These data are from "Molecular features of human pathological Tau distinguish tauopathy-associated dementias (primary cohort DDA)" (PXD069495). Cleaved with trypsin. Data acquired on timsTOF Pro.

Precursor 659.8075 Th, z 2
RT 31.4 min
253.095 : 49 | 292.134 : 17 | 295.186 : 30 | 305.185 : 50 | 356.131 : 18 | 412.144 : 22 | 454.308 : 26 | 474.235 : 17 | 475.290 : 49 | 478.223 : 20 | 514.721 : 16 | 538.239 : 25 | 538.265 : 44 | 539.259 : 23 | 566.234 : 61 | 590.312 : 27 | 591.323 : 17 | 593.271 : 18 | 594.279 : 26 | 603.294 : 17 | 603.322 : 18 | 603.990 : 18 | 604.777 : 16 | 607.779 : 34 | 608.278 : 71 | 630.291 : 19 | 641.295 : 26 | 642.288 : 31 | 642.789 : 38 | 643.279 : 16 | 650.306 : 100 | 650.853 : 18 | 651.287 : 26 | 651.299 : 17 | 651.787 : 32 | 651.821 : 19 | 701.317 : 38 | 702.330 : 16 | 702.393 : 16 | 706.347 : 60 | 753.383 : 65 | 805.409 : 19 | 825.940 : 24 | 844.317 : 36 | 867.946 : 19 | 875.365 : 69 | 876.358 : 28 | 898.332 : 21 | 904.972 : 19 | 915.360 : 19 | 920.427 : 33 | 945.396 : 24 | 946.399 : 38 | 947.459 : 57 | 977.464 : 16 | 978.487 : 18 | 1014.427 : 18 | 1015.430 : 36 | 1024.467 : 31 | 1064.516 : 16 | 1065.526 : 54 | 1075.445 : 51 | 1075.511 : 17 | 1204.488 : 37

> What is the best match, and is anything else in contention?
NEQGHYDAVTGK [secure]

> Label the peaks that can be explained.
ion	m/z
y7	753.383
b5	566.234
y9	947.459
y3	305.185
y5	475.290
y10^2+	538.265
b7	844.317
prec-NH3^2+ 13C	651.787
y6	590.312
y11-NH3^2+	594.279
prec-NH3^2+	651.287
a5	538.239
b4-NH3	412.144
b8-NH3	898.332
b8	915.360
b9	1014.427
y9^2+	474.235
y10	1075.511

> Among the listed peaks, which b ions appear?
b5, b7, b8 and b9.

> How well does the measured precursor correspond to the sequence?
The calculated m/z equals 659.8047; accordingly, the error equals +4.2 ppm.

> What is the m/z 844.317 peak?
Ion: b7. m/z: 844.317. Corresponds to the first 7 residues (NEQGHYD), charge 1+.